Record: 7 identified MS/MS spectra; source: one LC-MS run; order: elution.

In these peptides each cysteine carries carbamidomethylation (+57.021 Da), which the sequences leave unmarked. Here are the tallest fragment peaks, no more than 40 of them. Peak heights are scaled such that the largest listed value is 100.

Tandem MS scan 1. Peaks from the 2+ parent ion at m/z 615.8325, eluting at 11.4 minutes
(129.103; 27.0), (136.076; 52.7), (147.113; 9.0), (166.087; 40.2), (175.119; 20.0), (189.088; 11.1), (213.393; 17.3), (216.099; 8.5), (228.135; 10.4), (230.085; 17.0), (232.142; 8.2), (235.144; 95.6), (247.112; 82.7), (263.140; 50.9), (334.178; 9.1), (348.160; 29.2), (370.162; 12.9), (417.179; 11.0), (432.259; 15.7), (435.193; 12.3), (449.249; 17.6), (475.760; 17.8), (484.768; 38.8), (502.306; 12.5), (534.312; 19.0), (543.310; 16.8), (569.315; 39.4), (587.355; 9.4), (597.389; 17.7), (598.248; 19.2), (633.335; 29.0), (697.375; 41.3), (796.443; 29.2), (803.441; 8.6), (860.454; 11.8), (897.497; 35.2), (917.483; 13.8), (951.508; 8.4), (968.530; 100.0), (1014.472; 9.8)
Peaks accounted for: 175.119: y1, 232.142: y2, 432.259: y4, 569.315: y5, 697.375: y6, 796.443: y7, 897.497: y8, 449.249: y8^2+, 968.530: y9, 484.768: y9^2+, 263.140: b2, 334.178: b3, 951.508: y9-NH3, 475.760: y9-H2O^2+, 235.144: a2, 228.135: internal VQ, 136.076: imm Y
Peptide call: YVATVQHTVGR
P(correct): 99%
Calculated mass: 1229.6517 Da
Matched intensity: 57%
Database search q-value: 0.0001
From protein: Prolyl endopeptidase isoform X1 (LOC101886774, A0AC58I1G7)
Protein positions: 649-659

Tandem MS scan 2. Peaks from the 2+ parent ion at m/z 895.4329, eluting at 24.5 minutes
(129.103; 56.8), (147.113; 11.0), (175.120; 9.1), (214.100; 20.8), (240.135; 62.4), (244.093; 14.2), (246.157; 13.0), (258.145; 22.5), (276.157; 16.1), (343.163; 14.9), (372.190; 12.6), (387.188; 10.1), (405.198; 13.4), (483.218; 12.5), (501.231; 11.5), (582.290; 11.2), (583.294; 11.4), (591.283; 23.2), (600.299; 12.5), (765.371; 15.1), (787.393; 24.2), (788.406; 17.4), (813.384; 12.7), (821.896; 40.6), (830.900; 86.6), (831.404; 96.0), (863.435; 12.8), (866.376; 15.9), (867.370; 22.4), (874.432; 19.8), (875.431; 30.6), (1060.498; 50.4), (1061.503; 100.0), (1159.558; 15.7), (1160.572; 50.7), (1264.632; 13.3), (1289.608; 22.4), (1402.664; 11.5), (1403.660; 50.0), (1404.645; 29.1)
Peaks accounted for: 175.120: y1, 246.157: y2, 866.376: y8, 582.290: y11^2+, 1264.632: y12, 765.371: y14^2+, 863.435: p-CH4SO^2+
Peptide call: LM[Oxidation]HQTALLGTAM[Oxidation]EDAR
P(correct): 90%
Calculated mass: 1788.8499 Da
Matched intensity: 8%
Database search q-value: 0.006
From protein: thioredoxin-disulfide reductase (NADPH) (txnrd3, A0A8M1PCD1)
Protein positions: 172-187

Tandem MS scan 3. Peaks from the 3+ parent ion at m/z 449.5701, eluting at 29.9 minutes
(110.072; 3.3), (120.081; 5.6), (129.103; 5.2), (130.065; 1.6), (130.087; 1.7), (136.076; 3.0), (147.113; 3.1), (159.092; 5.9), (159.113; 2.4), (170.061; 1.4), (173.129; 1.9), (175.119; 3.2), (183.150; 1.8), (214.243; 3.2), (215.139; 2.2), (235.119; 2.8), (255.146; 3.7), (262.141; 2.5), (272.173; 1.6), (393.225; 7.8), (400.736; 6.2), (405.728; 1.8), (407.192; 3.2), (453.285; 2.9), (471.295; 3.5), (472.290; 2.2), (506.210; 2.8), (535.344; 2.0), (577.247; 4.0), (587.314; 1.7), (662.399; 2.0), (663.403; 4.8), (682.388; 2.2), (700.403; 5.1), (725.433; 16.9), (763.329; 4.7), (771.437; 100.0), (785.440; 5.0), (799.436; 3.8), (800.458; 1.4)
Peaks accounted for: 147.113: y1, 262.141: y2, 506.210: y4, 577.247: y5, 763.329: y6, 471.295: b4, 129.103: y1-H2O, 130.087: y1-NH3, 453.285: b4-H2O, 159.092: imm W
Peptide call: KLQTIWADEDK
P(correct): 90%
Calculated mass: 1345.6878 Da
Matched intensity: 15%
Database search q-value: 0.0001
From protein: Meprin A, alpha (PABA peptide hydrolase), tandem duplicate 1 isoform X1 (mep1a.1, A0AC58I2X8)
Protein positions: 364-374

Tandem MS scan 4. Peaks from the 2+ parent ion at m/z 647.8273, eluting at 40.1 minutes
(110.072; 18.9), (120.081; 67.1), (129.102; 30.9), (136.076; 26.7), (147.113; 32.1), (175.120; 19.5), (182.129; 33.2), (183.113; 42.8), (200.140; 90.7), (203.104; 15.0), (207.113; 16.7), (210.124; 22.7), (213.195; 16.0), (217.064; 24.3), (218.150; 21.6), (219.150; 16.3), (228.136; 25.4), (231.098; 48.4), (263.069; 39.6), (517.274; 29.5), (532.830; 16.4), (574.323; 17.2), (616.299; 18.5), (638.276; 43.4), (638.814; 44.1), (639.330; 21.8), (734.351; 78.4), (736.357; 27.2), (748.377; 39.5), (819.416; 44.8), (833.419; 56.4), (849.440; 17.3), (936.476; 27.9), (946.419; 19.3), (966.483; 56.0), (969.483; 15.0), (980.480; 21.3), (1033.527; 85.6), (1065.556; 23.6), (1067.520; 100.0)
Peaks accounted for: 147.113: y1, 218.150: y2, 574.323: y5, 734.351: y6, 833.419: y7, 980.480: y8, 1067.520: y9, 228.136: b2, 129.102: y1-H2O, 210.124: b2-H2O, 946.419: b8-H2O, 200.140: a2, 120.081: imm F
Peptide call: QVSFVCDQLAK
P(correct): 99%
Calculated mass: 1293.6387 Da
Matched intensity: 41%
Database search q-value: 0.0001
From protein: Palmitoyl-protein thioesterase 1 (ppt1, F1R8J6)
Protein positions: 88-98
Apparently also in the isolation window: M[Oxidation]DPSLTEMVEK, 2+, precursor 648.30. Ions: 263.069: b2, 736.357: y6, 849.440: y7, 936.476: y8, 1033.527: y9

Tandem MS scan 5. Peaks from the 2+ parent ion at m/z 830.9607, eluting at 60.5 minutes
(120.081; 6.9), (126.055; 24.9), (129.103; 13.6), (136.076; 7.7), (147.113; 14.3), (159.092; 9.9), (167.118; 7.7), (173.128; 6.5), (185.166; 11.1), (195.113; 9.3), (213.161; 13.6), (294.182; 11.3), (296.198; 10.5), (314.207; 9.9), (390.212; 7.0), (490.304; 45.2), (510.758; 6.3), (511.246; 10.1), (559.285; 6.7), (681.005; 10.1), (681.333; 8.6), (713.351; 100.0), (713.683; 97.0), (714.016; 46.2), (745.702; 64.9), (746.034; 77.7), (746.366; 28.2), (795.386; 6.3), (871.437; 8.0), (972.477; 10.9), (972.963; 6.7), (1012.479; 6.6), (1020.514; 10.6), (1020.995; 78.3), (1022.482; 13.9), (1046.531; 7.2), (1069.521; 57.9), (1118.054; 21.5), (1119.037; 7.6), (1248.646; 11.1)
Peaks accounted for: 147.113: y1, 294.182: y2, 490.304: y4, 1248.646: y10, 213.161: b2, 314.207: b3, 129.103: y1-H2O, 296.198: b3-H2O, 185.166: a2, 120.081: imm F
Peptide call: VLTVCQQTQIPVFK
P(correct): 90%
Calculated mass: 1659.9018 Da
Matched intensity: 16%
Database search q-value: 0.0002
From protein: Uncharacterized protein isoform X1 (si:ch211-201h21.5, A0AC58JRL6)
Protein positions: 53-66

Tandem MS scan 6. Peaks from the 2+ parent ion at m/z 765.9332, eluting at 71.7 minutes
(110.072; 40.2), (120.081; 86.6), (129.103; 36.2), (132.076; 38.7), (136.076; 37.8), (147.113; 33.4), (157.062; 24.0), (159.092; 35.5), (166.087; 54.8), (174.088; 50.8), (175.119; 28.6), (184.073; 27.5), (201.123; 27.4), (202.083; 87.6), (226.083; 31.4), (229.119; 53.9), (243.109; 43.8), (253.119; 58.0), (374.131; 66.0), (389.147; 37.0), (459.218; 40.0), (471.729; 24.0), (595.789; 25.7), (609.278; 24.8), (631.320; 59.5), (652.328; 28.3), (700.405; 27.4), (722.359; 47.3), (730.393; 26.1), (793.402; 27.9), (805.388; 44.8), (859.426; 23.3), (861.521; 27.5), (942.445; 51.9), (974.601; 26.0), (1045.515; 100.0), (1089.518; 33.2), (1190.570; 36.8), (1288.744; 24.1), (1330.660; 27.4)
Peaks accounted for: 147.113: y1, 861.521: y7, 974.601: y8, 1288.744: y11, 243.109: b2, 1045.515: b9, 129.103: y1-H2O, 700.405: y12-NH3^2+, 226.083: b2-NH3
Peptide call: NQSNLLVM[Oxidation]EILLK
P(correct): 90%
Calculated mass: 1529.8487 Da
Matched intensity: 22%
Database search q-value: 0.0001
From protein: Protein-glucosylgalactosylhydroxylysine glucosidase (pgghg, A0JMP0)
Protein positions: 64-76
Apparently also in the isolation window: VEITFHDEICLR, 2+, precursor 766.38. Ions: 175.119: y1, 229.119: b2, 805.388: y6, 942.445: y7, 1089.518: y8, 1190.570: y9

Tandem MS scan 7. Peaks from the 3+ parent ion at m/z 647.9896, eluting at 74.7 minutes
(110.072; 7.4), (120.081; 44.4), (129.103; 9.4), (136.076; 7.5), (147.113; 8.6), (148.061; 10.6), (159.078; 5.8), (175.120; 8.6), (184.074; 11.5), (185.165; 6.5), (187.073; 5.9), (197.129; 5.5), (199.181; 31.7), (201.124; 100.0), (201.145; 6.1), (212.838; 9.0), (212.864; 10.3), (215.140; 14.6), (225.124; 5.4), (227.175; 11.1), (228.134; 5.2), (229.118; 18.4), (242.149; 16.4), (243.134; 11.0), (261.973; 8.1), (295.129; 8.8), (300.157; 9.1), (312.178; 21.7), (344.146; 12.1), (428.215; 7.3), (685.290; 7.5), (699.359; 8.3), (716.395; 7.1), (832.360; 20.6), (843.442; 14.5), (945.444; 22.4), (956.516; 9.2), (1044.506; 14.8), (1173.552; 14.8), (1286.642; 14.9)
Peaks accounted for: 175.120: y1, 312.178: y2, 685.290: y5, 832.360: y6, 945.444: y7, 1044.506: y8, 1173.552: y9, 1286.642: y10, 229.118: b2, 344.146: b3, 201.124: a2, 159.078: internal DA-CO, 187.073: internal DA, 215.140: internal LE-CO, 225.124: internal LE-H2O, 242.149: internal LQ, 243.134: internal LE, 300.157: internal IDA, 428.215: internal DALQ, 110.072: imm H, 120.081: imm F
Peptide call: DIDALQLEVLFEEDHR
P(correct): 99%
Calculated mass: 1940.9480 Da
Matched intensity: 67%
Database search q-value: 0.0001
From protein: Lysosomal alpha-glucosidase isoform X1 (gaa2, A0A8M3AXU8)
Protein positions: 195-210

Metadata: Sample organism: Danio rerio. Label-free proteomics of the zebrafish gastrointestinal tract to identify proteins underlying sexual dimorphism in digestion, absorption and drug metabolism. Recorded for this sample: material: gastrointestinal tract. Proteins were cut into peptides with trypsin. Fragmentation by HCD; spectra measured on Q Exactive HF.